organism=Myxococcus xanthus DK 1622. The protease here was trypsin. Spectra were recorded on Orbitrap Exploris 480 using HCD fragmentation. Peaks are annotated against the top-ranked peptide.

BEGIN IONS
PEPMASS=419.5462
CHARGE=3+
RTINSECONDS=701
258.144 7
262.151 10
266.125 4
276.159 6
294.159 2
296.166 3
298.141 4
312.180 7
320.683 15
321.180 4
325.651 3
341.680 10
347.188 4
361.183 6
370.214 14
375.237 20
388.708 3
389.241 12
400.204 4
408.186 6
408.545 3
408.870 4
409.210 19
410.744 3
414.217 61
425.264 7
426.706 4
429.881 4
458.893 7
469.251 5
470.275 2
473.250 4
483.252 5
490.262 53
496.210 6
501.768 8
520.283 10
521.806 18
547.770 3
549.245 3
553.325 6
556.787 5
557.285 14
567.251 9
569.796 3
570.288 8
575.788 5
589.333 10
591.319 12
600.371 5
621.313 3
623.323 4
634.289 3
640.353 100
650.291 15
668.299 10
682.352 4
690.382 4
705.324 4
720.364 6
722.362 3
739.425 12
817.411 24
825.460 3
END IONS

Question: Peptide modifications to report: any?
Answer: None.

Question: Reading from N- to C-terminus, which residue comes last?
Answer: R = arginine.

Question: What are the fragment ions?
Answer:
y2 +SR: 262.151
y3 +L: 375.237
y4 +D: 490.262
y5 +V: 589.333
y6 +T: 690.382
b3 +AGH: 266.125
b5 +TE: 496.210
b6 +A: 567.251
b7 +T: 668.299
b6-H2O: 549.245
b7-H2O: 650.291
b7-H2O(2+): 325.651

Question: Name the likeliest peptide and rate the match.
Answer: AGHTEATVDLSR
Probability: 0.99
Likely also present: QQGKPEAMLEK (3+, m/z 420.22): y3 389.241, y4 520.283, y5 591.319, y6 720.364, y7 817.411